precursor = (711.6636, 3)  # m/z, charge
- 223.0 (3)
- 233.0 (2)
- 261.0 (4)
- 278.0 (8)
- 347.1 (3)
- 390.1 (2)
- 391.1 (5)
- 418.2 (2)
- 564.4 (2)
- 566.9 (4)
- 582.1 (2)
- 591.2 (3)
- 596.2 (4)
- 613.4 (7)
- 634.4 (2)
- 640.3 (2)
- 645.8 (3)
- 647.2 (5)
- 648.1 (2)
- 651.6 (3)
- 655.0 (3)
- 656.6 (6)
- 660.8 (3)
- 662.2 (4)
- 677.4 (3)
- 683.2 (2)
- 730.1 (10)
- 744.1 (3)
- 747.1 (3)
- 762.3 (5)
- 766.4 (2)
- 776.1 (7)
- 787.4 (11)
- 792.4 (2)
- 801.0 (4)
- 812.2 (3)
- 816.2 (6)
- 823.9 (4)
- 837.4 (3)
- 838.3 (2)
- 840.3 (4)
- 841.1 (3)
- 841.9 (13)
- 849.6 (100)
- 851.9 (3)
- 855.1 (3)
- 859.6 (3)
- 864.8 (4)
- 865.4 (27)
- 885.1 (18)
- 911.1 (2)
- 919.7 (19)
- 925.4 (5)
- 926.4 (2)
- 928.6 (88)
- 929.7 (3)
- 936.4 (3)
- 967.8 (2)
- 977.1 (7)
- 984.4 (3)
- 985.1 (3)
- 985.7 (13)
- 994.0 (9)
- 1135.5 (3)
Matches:
1. YNSAPNYRELYDKELEE, very strong
PTMs: none; Calculated monoisotopic mass: 2131.9698 Da; Cleavages seen: 8 of 16; Species: Schizosaccharomyces pombe; Order not fixed by the main ion series: N6-L10, D12-E14, L15-E17
Fragment ions:
| m/z | ion |
|---|---|
| 390.1 | y3+ +LEE |
| 762.3 | y6+ +DKE |
| 925.4 | y7+ +Y |
| 801.0 | y12++ |
| 849.6 | y13++ +P |
| 885.1 | y14++ +A |
| 928.6 | y15++ +S |
| 985.7 | y16++ +N |
| 278.0 | b2+ +YN |
| 261.0 | b2-NH3+ |
| 347.1 | b3-H2O+ |
| 926.4 | y7+ M+1 |

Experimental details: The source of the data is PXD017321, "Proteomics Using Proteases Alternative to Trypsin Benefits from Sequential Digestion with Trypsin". The analysed material came from Schizosaccharomyces pombe OY26. The sample: strain: oy26; material: whole cell lysate; extract: in-gel digest with GluC. The sample was digested using Glu-C. The measurements used LTQ Orbitrap Elite as the mass spectrometer and CID for fragmentation. Expect fragment mass errors of up to 0.5 m/z.